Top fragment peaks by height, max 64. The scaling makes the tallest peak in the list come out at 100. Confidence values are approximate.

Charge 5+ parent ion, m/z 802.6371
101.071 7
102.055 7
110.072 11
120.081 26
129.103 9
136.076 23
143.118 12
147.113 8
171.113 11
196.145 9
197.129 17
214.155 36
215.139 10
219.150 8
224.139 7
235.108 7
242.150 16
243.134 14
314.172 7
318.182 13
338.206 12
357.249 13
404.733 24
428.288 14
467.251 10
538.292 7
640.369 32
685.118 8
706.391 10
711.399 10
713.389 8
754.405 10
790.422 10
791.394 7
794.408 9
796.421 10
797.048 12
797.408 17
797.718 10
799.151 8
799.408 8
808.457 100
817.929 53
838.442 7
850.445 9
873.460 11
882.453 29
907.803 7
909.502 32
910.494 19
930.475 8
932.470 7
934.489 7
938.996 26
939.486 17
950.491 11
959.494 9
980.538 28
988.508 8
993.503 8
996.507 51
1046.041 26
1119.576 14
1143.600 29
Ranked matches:
* QILEAVAYLHENGIVHRDLKPENLLYATPAPDAPLK | 90%
Modifications: none
Calculated mass: 4008.1473 Da
Matched intensity: 51%
Cleavages seen: 10 of 35
Taxon: Mus musculus
Neutral mass: 4008.149 Da
Explained peaks:
147.113  y1+
357.249  y3+
428.288  y4+
640.369  y6+
711.399  y7+
808.457  y8+
404.733  y8++
909.502  y9+
980.538  y10+
1143.600  y11+
754.405  y34^5
242.150  b2+
129.103  y1-H2O+
910.494  y17-H2O++
224.139  b2-H2O+
338.206  b3-NH3+
467.251  b4-NH3+
538.292  b5-NH3+
101.071  a1+
214.155  a2+
143.118  int. AV-CO
171.113  int. AV
215.139  int. LE-CO
235.108  int. AY
243.134  int. LE
314.172  int. LEA
102.055  imm(E)
110.072  imm(H)
136.076  imm(Y)

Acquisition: This sample is of Mus musculus origin. Conditions of this sample: strain: C57BL/10J; extract: SDS lysate, MED FASP LysC and trypsin digest. Protease for the digest: trypsin. MS2 spectra: HCD, acquired on Q Exactive HF.